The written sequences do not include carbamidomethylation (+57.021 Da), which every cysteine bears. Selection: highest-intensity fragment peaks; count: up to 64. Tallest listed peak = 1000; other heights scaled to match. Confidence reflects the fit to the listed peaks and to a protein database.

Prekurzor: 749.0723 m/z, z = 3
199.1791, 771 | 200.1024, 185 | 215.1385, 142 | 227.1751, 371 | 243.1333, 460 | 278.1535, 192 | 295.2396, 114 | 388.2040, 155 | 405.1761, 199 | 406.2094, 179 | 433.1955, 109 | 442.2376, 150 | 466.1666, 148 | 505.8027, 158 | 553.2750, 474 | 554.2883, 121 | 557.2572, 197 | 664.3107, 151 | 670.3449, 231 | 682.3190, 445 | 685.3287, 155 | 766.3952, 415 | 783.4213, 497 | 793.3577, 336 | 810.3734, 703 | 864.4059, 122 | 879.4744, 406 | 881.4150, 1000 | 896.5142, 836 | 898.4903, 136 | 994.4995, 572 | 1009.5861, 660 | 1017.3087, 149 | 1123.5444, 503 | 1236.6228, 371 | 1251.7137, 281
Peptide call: LILNEAELLLELAQEFQMK (0.99)
Modified residues: none; Theoretical neutral mass: 2244.2076 Da; Precursor error: -5.6 ppm; Explained intensity: 84%; Cleavages seen: 12 of 18; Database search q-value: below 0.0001; Protein match: Protein O-linked-mannose beta-1,4-N-acetylglucosaminyltransferase 2 (Pomgnt2, G3H976); Position in protein: 299-317; Protein's organism: Cricetulus griseus; Stretches of unproven order: L3-E7, M18-K19
What each peak is:
881.4150	y7
896.5142	b8
199.1791	a2
810.3734	y6
1009.5861	b9
994.4995	y8
1123.5444	y9
783.4213	b7
553.2750	y4
243.1333	int EL
682.3190	y5
766.3952	b7-NH3
879.4744	b8-NH3
1236.6228	y10
227.1751	b2
793.3577	y6-NH3
1251.7137	b11
405.1761	int QEF
278.1535	y2
200.1024	int AQ
406.2094	y3
664.3107	y5-H2O
215.1385	int EL-CO

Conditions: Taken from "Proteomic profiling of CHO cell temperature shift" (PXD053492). Species sampled: Cricetulus griseus. The sample: strain: CHO-K1 (monoclonal antibody producing); material: cells; medium: SFM-II; treatment: temperature shift to 31 °C. Enzymatic digestion was performed using trypsin. The spectra come from Orbitrap Eclipse, and fragmentation was by HCD.